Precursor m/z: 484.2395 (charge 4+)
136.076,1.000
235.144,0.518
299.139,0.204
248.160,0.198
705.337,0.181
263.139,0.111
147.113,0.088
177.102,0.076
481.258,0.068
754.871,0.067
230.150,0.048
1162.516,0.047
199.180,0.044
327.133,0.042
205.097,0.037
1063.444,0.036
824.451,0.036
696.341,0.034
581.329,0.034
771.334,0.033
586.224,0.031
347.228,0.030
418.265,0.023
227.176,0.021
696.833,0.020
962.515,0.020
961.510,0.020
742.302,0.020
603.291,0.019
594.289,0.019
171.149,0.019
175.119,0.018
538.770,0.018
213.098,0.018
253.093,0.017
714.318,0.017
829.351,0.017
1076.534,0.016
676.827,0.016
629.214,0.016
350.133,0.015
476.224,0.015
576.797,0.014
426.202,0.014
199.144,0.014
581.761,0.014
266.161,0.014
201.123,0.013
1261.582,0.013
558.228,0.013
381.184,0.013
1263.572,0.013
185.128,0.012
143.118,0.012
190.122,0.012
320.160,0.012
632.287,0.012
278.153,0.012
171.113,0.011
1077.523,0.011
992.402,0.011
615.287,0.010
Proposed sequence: VYYVGFEDHKDYAVTK [99%]
Backbone bonds with an ion: 13 of 15; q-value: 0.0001; Protein: Cys/Met metabolism PLP-dependent enzyme (mccB, C7GD73); Location: 288-303; Protein's organism: Roseburia intestinalis; Measured neutral mass: 1932.929 Da; Stretches of unproven order: V1-Y2, K10-D11
Fragment matches:
147.113 y1
248.160 y2
347.228 y3
418.265 y4
581.329 y5
824.451 y7
961.510 y8
481.258 y8^2+
1076.534 y9
538.770 y9^2+
603.291 y10^2+
676.827 y11^2+
705.337 y12^2+
754.871 y13^2+
263.139 b2
426.202 b3
230.150 y2-18
201.123 y4-17^2+
594.289 y10-18^2+
235.144 a2
143.118 internal AV-28
171.113 internal AV
177.102 internal GF-28
205.097 internal GF
253.093 internal DH
266.161 internal HK
299.139 internal YY-28
320.160 internal YVG
327.133 internal YY
350.133 internal DYA
381.184 internal DHK
136.076 Y immonium
962.515 y8 iso1

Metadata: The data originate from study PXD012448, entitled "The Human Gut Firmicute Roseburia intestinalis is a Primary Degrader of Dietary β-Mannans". Derived from Roseburia intestinalis L1-82. The sample: strain: L1-82; genome: PRJNA30005; medium: YCFA with 0.5% glucose; time: mid-exponential phase. Protein cleavage by trypsin. MS/MS on Q Exactive, fragmentation by HCD.